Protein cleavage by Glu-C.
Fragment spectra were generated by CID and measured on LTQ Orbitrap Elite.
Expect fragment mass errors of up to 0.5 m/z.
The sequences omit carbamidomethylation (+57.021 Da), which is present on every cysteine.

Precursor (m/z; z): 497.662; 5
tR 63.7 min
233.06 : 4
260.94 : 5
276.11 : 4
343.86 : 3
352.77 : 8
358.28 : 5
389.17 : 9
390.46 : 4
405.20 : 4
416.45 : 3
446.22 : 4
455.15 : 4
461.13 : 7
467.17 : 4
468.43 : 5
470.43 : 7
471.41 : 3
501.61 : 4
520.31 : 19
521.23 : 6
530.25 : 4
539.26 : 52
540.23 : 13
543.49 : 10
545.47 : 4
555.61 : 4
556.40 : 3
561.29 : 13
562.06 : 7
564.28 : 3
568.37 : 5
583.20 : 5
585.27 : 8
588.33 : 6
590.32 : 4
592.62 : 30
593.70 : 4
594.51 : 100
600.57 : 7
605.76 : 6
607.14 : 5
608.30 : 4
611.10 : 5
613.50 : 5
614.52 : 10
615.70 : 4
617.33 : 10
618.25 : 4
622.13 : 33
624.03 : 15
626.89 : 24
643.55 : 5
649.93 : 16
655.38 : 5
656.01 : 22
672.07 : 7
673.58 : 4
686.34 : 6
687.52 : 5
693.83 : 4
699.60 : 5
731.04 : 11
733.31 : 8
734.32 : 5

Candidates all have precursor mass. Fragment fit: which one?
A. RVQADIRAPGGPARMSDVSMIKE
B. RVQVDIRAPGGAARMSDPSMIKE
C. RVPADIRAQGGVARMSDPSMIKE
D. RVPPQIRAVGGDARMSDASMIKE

C.

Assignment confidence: confident, 99%
Labelled peaks:
594.51	b17^3
539.26	b5
626.89	b18^3
656.01	b19^3
520.31	y4
561.29	b11^2
540.23	b5 iso1
389.17	y3
276.11	y2